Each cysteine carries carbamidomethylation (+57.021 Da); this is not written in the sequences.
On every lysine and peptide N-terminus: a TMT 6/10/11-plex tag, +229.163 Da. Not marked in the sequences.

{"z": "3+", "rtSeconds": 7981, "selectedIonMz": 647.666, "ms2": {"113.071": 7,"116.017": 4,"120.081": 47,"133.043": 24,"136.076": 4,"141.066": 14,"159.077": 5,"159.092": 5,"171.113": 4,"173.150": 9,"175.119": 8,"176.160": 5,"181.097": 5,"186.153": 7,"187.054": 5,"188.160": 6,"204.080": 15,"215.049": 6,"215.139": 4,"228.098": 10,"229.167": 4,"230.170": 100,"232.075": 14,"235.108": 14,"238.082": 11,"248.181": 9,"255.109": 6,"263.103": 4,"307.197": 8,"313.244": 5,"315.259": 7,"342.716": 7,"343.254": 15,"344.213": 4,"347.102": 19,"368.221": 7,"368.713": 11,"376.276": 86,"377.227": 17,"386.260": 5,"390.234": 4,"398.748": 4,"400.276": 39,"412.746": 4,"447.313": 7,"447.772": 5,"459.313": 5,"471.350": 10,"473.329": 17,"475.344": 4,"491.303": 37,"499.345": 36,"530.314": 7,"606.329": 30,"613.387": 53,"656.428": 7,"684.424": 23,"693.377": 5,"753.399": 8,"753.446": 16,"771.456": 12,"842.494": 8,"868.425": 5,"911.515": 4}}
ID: IGVNASACADFDDK
Confidence: 0.99
PTMs: only the fixed ones
Ion assignments: Imm-F (120.081); Imm-C(cam) (133.043); internal AS-18 (141.066); internal AS (159.077); internal AC-28 (204.080); cleaved tag (230.170); internal AC (232.075); internal DF-28 (235.108); internal DF (263.103); a1 (315.259); b1 (343.254); internal CAD (347.102); y1 (376.276); b2 (400.276); a3 (471.350); y2 (491.303); b3 (499.345); y3 (606.329); b4 (613.387); a5 (656.428); b5 (684.424); y4 (753.399); b6-18 (753.446); b6 (771.456); b7 (842.494); y5 (868.425)

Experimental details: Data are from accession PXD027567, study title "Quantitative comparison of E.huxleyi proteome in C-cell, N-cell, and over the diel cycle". Material from Emiliania huxleyi was analysed. Proteolysis: trypsin. Spectra were recorded on Q Exactive HF using HCD fragmentation.